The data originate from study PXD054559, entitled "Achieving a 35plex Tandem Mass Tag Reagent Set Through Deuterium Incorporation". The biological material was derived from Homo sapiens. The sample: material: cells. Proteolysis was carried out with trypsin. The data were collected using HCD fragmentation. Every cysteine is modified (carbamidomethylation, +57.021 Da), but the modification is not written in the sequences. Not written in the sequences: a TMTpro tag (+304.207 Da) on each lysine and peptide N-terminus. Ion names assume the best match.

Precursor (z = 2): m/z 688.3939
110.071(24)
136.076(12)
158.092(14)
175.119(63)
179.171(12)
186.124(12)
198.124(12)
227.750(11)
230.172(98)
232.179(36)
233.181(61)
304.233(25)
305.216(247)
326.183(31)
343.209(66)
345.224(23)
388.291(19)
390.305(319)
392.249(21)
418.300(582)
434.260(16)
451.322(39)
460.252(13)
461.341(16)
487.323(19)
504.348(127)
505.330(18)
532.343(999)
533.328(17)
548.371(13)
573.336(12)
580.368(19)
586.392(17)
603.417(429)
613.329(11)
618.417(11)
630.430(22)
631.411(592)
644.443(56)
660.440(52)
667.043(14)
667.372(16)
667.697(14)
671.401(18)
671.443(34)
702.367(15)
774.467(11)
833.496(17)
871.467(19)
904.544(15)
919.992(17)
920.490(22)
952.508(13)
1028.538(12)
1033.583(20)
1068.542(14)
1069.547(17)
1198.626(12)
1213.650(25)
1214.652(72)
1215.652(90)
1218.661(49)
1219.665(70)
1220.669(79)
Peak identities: y1 at 175.119 | y3 at 343.209 | y9 at 871.467 | b1 at 392.249 | b2 at 505.330 | b3 at 618.417 | b6 at 833.496 | b7 at 904.544 | b8 at 1033.583 | y1-NH3 at 158.092 | y3-NH3 at 326.183 | b2-H2O at 487.323 | tag ion at 305.216
ID: SLLGSAAEPAR
ID confidence: 0.90
Mods: only the fixed ones | Precursor mass error: -4.3 ppm | Share of listed intensity explained: 11% | Bond coverage: 7 of 10 | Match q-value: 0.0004 | Precursor neutral mass: 1374.773 Da